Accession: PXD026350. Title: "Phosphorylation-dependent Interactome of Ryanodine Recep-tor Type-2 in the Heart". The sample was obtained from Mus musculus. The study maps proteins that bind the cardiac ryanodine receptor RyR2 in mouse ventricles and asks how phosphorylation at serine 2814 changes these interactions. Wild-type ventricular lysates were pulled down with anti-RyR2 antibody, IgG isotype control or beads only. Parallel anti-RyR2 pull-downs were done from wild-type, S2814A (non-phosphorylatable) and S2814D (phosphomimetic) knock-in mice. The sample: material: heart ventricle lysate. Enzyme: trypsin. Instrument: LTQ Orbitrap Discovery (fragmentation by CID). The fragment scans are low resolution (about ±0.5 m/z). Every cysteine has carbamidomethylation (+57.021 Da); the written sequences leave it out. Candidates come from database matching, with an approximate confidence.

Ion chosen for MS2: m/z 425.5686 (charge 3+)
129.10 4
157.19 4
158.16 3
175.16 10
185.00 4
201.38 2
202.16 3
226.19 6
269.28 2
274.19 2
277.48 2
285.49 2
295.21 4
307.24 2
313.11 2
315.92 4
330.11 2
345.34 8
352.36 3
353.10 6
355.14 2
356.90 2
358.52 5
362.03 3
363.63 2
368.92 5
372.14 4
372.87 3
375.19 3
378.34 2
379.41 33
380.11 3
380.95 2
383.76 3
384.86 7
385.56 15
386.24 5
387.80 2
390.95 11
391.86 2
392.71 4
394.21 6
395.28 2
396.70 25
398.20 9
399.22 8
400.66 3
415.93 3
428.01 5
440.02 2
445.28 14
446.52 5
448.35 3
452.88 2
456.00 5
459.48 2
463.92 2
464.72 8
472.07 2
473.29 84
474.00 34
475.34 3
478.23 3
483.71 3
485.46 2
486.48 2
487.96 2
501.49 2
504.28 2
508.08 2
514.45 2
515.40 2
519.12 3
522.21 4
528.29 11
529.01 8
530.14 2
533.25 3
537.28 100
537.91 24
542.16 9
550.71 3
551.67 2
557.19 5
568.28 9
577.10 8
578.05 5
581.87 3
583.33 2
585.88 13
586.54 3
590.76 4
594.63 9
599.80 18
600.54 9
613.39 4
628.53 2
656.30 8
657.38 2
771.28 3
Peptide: SNKDSLREAVR
Chance of being right: 99%
Error: +7.9 ppm | Matched intensity: 35% | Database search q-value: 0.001 | Protein: Ryanodine receptor 2 (Ryr2, E9Q401) | Position in protein: 1045-1055 | Organism: Mus musculus | Neutral mass: 1273.684 Da | Stretches of unproven order: S5-E8, A9-V10
Fragment matches:
y9++: 537.28
y8++: 473.29
y10+++: 396.70
b4: 445.28
y1: 175.16
y10++: 594.63
y3: 345.34
b2: 202.16